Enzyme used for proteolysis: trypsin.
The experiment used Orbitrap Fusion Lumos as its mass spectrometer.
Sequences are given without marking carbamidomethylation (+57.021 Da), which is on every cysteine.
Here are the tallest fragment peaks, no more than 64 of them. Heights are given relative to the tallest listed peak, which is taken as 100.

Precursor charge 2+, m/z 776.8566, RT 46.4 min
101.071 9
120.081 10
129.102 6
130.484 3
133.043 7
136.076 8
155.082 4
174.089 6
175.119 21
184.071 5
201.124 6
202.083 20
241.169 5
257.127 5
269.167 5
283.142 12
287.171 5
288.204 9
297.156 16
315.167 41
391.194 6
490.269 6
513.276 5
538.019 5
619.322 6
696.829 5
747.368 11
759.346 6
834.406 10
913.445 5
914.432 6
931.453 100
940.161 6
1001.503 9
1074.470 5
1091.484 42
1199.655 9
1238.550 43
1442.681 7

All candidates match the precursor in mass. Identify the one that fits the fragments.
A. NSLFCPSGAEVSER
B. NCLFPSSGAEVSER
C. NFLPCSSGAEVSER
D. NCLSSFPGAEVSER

Choice A, NSLFCPSGAEVSER. A count of matched b and y ions gives 10 for A, 5 for B, 5 for C and 4 for D.

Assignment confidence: 99%
Annotated peaks:
ion	m/z
imm F	120.081
imm C(cam)	133.043
a2	174.089
y1	175.119
b2-H2O	184.071
int SL	201.124
b2	202.083
a3	287.171
b3-H2O	297.156
b3	315.167
y3	391.194
y4	490.269
y7	747.368
y8	834.406
y9-H2O	913.445
y9-NH3	914.432
y9	931.453
y10-NH3	1074.470
y10	1091.484
y11	1238.550